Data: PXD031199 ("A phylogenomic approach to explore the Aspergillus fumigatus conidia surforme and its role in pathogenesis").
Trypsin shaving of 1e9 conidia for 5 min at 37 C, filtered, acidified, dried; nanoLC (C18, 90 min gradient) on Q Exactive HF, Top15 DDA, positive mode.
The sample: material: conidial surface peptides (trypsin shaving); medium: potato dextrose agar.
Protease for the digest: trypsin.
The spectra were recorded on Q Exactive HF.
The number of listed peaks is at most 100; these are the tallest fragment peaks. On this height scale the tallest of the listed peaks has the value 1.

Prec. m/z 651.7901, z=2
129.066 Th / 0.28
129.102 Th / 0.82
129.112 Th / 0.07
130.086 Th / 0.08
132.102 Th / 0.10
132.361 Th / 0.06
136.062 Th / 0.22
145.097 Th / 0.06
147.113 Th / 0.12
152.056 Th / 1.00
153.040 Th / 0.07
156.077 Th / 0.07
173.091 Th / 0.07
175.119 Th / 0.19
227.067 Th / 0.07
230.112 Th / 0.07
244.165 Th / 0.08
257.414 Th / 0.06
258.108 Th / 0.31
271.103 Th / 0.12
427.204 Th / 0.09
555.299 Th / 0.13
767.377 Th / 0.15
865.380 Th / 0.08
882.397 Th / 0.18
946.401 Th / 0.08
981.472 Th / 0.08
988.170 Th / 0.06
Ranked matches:
* GAEVDM(ox)EKRHD - very strong
Molecular formula: C51H83N17O21S
Monoisotopic mass: 1301.5670 Da
Explained intensity: 29%
Neutral mass: 1301.566 Da
Fragment matches: 129.066 b2 | 129.112 R immonium | 230.112 a3 | 258.108 b3 | 271.103 y2 | 427.204 y3 | 555.299 y4 | 767.377 y6-CH4SO | 946.401 y7 | 981.472 y8-CH4SO